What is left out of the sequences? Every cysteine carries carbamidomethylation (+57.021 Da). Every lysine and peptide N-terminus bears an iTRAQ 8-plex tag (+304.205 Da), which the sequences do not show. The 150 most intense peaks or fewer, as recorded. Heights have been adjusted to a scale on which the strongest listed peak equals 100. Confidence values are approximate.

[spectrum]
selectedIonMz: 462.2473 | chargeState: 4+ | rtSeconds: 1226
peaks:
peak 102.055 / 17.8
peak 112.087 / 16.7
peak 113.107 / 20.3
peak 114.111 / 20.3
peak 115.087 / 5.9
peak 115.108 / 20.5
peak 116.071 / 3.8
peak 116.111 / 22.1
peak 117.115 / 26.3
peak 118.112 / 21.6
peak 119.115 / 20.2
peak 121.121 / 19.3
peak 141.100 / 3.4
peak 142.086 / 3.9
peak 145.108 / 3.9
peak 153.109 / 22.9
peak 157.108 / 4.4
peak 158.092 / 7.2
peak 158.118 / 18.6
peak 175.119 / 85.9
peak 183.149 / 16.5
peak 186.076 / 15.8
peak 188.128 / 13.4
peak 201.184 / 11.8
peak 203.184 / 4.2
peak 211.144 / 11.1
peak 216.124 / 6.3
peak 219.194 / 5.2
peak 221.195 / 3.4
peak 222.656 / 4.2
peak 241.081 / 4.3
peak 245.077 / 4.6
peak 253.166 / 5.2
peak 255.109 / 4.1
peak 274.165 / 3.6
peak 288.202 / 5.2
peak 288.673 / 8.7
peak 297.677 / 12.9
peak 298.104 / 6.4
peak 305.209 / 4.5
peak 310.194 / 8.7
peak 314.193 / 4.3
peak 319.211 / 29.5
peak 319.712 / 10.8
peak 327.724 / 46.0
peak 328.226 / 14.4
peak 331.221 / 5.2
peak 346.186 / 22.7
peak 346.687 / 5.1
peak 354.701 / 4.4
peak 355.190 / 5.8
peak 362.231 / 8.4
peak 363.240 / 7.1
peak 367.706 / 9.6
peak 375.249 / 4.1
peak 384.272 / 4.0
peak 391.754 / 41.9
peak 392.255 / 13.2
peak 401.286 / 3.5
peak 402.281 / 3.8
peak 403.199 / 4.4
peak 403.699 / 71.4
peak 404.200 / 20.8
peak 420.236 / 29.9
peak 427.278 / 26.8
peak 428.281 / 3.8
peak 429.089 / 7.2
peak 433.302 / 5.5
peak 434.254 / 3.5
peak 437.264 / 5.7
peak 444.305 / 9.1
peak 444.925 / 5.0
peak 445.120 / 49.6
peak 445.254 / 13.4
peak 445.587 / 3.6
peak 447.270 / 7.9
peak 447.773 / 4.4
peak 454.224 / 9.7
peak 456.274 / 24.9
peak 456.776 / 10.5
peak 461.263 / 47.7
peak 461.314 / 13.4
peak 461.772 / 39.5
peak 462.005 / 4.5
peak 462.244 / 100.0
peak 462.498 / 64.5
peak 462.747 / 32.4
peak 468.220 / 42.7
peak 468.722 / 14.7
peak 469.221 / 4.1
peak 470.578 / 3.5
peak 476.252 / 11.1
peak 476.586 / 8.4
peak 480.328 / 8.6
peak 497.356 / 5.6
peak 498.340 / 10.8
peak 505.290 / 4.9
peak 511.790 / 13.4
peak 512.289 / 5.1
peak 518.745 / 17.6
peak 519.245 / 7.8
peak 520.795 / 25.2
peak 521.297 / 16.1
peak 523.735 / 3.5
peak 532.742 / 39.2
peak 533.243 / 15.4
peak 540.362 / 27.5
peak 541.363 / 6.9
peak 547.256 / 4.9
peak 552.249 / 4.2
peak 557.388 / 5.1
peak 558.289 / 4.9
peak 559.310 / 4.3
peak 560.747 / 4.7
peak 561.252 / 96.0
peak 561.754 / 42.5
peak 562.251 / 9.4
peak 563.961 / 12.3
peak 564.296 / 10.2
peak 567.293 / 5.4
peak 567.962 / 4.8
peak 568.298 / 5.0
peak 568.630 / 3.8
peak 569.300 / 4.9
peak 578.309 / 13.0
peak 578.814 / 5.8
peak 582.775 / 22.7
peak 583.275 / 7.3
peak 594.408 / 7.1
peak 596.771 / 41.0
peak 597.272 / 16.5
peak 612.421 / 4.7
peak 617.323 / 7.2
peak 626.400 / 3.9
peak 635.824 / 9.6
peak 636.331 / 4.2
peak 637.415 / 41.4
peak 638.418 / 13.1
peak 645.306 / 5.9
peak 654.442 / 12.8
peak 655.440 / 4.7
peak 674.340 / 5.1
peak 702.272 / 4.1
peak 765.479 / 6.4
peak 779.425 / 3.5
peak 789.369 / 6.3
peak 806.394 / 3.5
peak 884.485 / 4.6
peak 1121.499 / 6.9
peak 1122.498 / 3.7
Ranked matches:
1. DRDDEEGAPLLRR, 0.99
Mods: only the fixed ones
Elemental formula: C69[13C]7H128N25[15N]O27
Precursor mass error: -2.5 ppm
Order not shown by the fragments: none
What each peak is:
* 175.119 = y1
* 331.221 = y2
* 444.305 = y3
* 222.656 = y3^2
* 557.388 = y4
* 654.442 = y5
* 327.724 = y5^2
* 363.240 = y6^2
* 391.754 = y7^2
* 456.274 = y8^2
* 520.795 = y9^2
* 578.309 = y10^2
* 635.824 = y11^2
* 476.252 = y12^3
* 420.236 = b1
* 288.673 = b2^2
* 346.186 = b3^2
* 806.394 = b4
* 403.699 = b4^2
* 468.220 = b5^2
* 532.742 = b6^2
* 1121.499 = b7
* 561.252 = b7^2
* 596.771 = b8^2
* 645.306 = b9^2
* 157.108 = y1-H2O
* 158.092 = y1-NH3
* 314.193 = y2-NH3
* 427.278 = y3-NH3
* 540.362 = y4-NH3
* 637.415 = y5-NH3
* 319.211 = y5-NH3^2
* 765.479 = y7-NH3
* 447.270 = y8-H2O^2
* 511.790 = y9-H2O^2
* 559.310 = b2-NH3
* 674.340 = b3-NH3
* 789.369 = b4-NH3
* 523.735 = b6-H2O^2
* 552.249 = b7-H2O^2
* 462.244 = prec^4
* 183.149 = internal PL-CO
* 211.144 = internal PL
* 245.077 = internal DE
* 480.328 = internal PLLR
* 102.055 = imm(E)
* 112.087 = imm(R-NH3)
* 305.209 = whole tag
* 113.107 = reporter
* 114.111 = reporter
* 115.108 = reporter
* 116.111 = reporter
* 117.115 = reporter
* 118.112 = reporter
* 119.115 = reporter
* 121.121 = reporter
* 319.712 = y5-NH3^2 isotope
* 328.226 = y5^2 isotope
* 346.687 = b3^2 isotope
* 392.255 = y7^2 isotope
* 404.200 = b4^2 isotope
* 428.281 = y3-NH3 isotope
* 447.773 = y8-H2O^2 isotope
* 456.776 = y8^2 isotope
* 462.498 = prec^4 isotope
* 462.747 = prec^4 2nd isotope
* 468.722 = b5^2 isotope
* 469.221 = b5^2 2nd isotope
* 476.586 = y12^3 isotope
* 512.289 = y9-H2O^2 isotope
* 521.297 = y9^2 isotope
* 533.243 = b6^2 isotope
* 541.363 = y4-NH3 isotope
* 561.754 = b7^2 isotope
* 562.251 = b7^2 2nd isotope
* 578.814 = y10^2 isotope
* 597.272 = b8^2 isotope
* 636.331 = y11^2 isotope
* 638.418 = y5-NH3 isotope
* 655.440 = y5 isotope
* 1122.498 = b7 isotope

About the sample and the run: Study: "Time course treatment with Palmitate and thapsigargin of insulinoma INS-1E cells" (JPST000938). Organism: Rattus rattus. Conditions of this sample: material: INS-1E insulinoma cells; strain: INS-1E. Cleaved with trypsin. Peptides were fragmented with HCD and the spectra were recorded on LTQ Orbitrap Velos.